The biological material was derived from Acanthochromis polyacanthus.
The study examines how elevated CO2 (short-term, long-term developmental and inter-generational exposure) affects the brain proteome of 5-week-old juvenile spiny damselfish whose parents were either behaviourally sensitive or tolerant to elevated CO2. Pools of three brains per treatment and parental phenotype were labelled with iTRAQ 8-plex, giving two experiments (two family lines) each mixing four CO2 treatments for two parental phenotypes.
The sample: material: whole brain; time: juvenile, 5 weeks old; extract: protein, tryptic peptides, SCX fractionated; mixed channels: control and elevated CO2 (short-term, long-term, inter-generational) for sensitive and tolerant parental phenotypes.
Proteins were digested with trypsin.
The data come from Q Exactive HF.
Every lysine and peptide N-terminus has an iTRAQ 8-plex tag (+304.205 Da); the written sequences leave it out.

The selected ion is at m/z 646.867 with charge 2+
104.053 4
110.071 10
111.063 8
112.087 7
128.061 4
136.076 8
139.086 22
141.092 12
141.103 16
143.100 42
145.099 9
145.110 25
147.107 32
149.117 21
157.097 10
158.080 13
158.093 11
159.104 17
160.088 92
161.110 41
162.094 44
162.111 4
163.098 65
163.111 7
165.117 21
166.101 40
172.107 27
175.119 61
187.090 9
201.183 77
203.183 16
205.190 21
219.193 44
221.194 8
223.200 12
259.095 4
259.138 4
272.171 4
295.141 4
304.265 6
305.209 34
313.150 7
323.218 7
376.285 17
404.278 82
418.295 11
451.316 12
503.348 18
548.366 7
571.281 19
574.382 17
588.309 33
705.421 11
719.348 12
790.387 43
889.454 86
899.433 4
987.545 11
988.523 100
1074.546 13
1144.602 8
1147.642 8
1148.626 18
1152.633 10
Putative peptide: VVAMPSQTR, very high
Modified residues: only the fixed ones; Monoisotopic mass: 1291.7225 Da; Bond coverage: 5 of 8; Stretches of unproven order: P5-T8
Fragment matches:
104.053 4 M immonium
110.071 10 n/a
111.063 8 n/a
112.087 7 R-NH3 immonium
128.061 4 n/a
136.076 8 n/a
139.086 22 n/a
141.092 12 n/a
141.103 16 n/a
143.100 42 n/a
145.099 9 n/a
145.110 25 n/a
147.107 32 n/a
149.117 21 n/a
157.097 10 n/a
158.080 13 n/a
158.093 11 y1-NH3
159.104 17 n/a
160.088 92 n/a
161.110 41 n/a
162.094 44 n/a
162.111 4 n/a
163.098 65 n/a
163.111 7 n/a
165.117 21 n/a
166.101 40 n/a
172.107 27 n/a
175.119 61 y1
187.090 9 n/a
201.183 77 n/a
203.183 16 n/a
205.190 21 n/a
219.193 44 n/a
221.194 8 n/a
223.200 12 n/a
259.095 4 n/a
259.138 4 y2-NH3
272.171 4 n/a
295.141 4 internal PSQ-H2O
304.265 6 n/a
305.209 34 whole tag
313.150 7 internal PSQ
323.218 7 n/a
376.285 17 a1
404.278 82 b1
418.295 11 n/a
451.316 12 n/a
503.348 18 b2
548.366 7 n/a
571.281 19 y5-NH3
574.382 17 b3
588.309 33 y5
705.421 11 b4
719.348 12 y6
790.387 43 y7
889.454 86 y8
899.433 4 n/a
987.545 11 n/a
988.523 100 n/a
1074.546 13 n/a
1144.602 8 n/a
1147.642 8 n/a
1148.626 18 n/a
1152.633 10 n/a